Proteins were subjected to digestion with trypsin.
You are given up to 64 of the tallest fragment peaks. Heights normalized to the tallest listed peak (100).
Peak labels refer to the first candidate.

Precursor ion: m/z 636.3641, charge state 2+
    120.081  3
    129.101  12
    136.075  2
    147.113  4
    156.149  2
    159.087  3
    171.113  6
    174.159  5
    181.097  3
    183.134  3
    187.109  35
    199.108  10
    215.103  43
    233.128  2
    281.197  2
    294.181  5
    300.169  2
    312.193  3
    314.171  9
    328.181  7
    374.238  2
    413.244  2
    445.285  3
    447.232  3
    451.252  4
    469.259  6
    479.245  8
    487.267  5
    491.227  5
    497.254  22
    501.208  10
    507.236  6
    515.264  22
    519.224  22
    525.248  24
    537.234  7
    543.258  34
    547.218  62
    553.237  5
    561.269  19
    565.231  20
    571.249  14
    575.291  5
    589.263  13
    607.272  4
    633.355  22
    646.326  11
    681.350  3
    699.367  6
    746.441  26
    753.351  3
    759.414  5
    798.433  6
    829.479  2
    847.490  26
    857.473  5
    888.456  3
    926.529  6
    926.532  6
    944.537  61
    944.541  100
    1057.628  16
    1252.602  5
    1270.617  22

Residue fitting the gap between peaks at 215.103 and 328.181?
Here the gap is 113.078, a match for leucine or isoleucine (L/I) with its residue mass of 113.084.

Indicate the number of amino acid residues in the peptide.
Residues: 12.

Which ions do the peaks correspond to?
y9 944.54; b2 215.10; a2 187.11; y8 847.49; y7 746.44; y6 633.36; y10 1057.63; y1-H2O 129.10; b3 328.18; y9-H2O 926.53; internal LPT-H2O 294.18; y1 147.11; internal LPT 312.19; y8-H2O 829.48; y3 374.24

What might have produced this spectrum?
DVLPTLTSAQVK - near certain

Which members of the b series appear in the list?
b2 and b3.